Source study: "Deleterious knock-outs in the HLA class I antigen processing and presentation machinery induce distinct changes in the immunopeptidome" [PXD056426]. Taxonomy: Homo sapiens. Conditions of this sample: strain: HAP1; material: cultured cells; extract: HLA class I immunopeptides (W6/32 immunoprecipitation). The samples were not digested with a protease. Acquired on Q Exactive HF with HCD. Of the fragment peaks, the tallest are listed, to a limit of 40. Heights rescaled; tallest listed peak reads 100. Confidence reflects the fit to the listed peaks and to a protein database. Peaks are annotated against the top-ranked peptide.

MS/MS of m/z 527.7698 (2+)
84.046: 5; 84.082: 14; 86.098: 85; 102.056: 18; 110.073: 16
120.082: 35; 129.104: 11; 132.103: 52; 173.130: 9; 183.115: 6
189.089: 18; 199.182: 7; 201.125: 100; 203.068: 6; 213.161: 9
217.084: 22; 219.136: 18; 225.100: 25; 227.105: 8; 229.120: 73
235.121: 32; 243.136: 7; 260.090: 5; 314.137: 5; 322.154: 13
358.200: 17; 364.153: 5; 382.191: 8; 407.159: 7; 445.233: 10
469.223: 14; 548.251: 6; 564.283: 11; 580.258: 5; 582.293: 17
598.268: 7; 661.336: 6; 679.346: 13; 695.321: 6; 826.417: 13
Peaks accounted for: {"immonium E-H2O": 84.046, "immonium L/I": 86.098, "immonium E": 102.056, "immonium H": 110.073, "immonium F": 120.082, "y1": 132.103, "a2": 201.125, "internal-HS": 225.100, "internal-PE": 227.105, "b2": 229.120, "internal-PH": 235.121, "y2-H2O": 243.136, "internal-SPE": 314.137, "internal-PHS": 322.154, "y3": 358.200, "internal-FPH": 382.191, "y4": 445.233, "y8-H2O 2+": 469.223, "internal-PHSPE": 548.251, "y5-H2O": 564.283, "y5": 582.293, "y6-H2O": 661.336, "y6": 679.346, "y7": 826.417}
Top hit: VEFPHSPEI
Reliability: 99%
Not ruled out: none
Mods: none
Formula: C49H71N11O15
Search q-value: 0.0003
Protein match: Acyl-CoA-binding domain-containing protein 6 (ACBD6, Q9BR61)